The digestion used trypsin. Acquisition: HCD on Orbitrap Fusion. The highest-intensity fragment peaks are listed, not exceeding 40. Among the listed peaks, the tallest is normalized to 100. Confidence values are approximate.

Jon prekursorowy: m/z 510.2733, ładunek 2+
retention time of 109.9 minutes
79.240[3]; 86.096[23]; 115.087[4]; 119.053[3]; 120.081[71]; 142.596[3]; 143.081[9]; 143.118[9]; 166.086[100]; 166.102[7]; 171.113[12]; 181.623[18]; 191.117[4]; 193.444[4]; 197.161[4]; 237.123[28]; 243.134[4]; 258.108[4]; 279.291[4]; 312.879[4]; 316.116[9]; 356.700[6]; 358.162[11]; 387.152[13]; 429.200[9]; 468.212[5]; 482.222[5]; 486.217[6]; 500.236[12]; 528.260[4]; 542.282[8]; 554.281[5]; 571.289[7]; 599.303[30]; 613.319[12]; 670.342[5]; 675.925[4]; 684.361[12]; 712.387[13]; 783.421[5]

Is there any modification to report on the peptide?
No, none to report.

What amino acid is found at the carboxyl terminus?
F = phenylalanine.

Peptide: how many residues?
Its length is 10 residues.

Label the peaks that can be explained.
- y(1) +F, 166.086
- y(2) +A, 237.123
- b(2) +VA, 171.113
- b(5) +ADE, 486.217
- b(6) +I, 599.303
- b(7) +L, 712.387
- b(8) +A, 783.421
- b(5)-H2O, 468.212
- a(2), 143.118
- int. AA-CO, 115.087
- int. AA, 143.081
- int. EI, 243.134
- int. AAD, 258.108
- int. ADE, 316.116
- int. DEI, 358.162
- int. AADE, 387.152
- int. ADEI, 429.200
- L/I immonium, 86.096
- F immonium, 120.081

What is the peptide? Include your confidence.
VAADEILAAF [0.99]

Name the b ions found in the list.
b2, b5, b6, b7 and b8.

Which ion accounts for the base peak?
The annotation at m/z 166.086 is y(1), which stands for the last residue (F), charge 1+.

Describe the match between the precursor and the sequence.
Since the calculated m/z is 510.2740, the error works out to -1.4 ppm.